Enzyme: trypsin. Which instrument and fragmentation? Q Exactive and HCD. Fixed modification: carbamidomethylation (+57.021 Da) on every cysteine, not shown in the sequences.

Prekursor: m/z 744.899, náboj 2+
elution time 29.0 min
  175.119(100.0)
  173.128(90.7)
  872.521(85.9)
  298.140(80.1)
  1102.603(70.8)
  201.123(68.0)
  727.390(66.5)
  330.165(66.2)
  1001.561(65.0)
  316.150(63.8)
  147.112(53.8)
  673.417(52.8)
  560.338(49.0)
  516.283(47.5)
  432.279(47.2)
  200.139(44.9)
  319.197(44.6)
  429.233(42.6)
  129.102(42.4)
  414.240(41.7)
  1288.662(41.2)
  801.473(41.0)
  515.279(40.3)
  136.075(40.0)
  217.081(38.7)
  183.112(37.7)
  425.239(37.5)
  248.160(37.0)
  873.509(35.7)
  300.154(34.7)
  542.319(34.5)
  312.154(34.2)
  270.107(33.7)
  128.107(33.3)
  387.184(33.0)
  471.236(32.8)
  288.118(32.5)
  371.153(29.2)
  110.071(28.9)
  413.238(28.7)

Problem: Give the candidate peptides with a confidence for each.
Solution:
1. VTDATEAQIQLATK, probability 0.99

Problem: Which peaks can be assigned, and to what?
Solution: y1 147.112 | y2 248.160 | y3 319.197 | y4 432.279 | y5 560.338 | y6 673.417 | y7 801.473 | y8 872.521 | y9 1001.561 | y10 1102.603 | y12 1288.662 | b2 201.123 | b3 316.150 | b4 387.184 | y1-H2O 129.102 | y5-H2O 542.319 | b2-H2O 183.112 | b3-H2O 298.140 | a2 173.128 | int TD 217.081 | int TDA-H2O 270.107 | int TDA 288.118

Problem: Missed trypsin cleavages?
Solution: No, none.

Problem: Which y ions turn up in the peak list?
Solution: y1, y2, y3, y4, y5, y6, y7, y8, y9, y10 and y12.

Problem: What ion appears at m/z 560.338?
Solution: What appears at m/z 560.338 is y5, namely the last 5 residues (QLATK), charge 1+.

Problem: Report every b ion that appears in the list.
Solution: b2, b3 and b4.